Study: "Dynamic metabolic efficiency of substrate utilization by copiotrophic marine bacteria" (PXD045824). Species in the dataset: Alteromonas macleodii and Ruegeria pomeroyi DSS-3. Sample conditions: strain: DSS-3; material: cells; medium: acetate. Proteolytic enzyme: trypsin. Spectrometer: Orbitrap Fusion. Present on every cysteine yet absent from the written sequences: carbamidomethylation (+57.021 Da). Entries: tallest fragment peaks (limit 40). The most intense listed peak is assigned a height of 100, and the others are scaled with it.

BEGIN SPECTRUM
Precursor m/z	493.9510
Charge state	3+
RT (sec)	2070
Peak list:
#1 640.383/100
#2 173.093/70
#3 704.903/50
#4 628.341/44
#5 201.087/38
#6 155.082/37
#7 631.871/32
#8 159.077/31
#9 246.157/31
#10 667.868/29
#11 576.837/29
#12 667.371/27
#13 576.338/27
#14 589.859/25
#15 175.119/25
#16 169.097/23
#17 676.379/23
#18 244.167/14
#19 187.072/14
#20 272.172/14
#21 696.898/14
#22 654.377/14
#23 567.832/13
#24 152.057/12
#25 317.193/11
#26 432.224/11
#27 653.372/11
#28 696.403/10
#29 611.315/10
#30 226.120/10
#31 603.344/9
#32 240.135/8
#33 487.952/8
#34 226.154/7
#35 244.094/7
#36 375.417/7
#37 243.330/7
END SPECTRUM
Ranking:
- AETALRPARPAAQK, 0.90
Precursor error: -0.4 ppm | Share of listed intensity explained: 51% | Cleavages seen: 5 of 13 | Observed mass: 1478.831 Da | Order not fixed by the main ion series: A4-A12
Identified fragments:
internal-PA	169.097
a2	173.093
b2	201.087
internal-PAA	240.135
p-H2O+++	487.952
y11++	589.859
b12++	603.344
y12-NH3++	631.871
y12++	640.383
y6-NH3	653.372
b13++	667.371
b13++ isotope	667.868
y13++	704.903